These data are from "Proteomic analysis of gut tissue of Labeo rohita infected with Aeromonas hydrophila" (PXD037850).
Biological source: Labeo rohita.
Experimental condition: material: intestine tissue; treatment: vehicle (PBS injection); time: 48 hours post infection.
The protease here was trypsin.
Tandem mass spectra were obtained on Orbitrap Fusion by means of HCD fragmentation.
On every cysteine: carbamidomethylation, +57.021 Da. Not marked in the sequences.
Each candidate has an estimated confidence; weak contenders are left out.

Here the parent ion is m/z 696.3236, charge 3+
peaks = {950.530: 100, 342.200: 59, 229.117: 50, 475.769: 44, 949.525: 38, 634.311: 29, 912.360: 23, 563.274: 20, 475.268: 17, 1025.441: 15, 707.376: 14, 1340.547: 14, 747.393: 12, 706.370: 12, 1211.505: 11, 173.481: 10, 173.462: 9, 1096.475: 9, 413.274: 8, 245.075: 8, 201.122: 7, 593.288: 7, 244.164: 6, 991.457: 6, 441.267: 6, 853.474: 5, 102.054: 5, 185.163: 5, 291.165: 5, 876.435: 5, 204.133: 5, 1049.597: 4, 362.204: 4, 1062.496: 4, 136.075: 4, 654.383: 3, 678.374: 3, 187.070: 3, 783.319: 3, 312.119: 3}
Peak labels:
204.133 y2
291.165 y3
362.204 y4
563.274 y6
634.311 y7
747.393 y8
876.435 y9
991.457 y10
1062.496 y11
312.119 b3
783.319 b7
912.360 b8
1025.441 b9
1096.475 b10
1211.505 b11
1340.547 b12
102.054 immonium E
ID: [Gln->pyro-Glu]-QAEAERDELADELASNASGK
Conf.: 0.99
Chemical formula: C84H135N25O37 | Calculated mass: 2085.9451 Da | Intensity explained: 29% | Backbone bonds with an ion: 12 of 19 | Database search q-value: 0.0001 | Source protein: Myosin-11-like isoform X1 (ROHU_015601, A0A498NNZ3)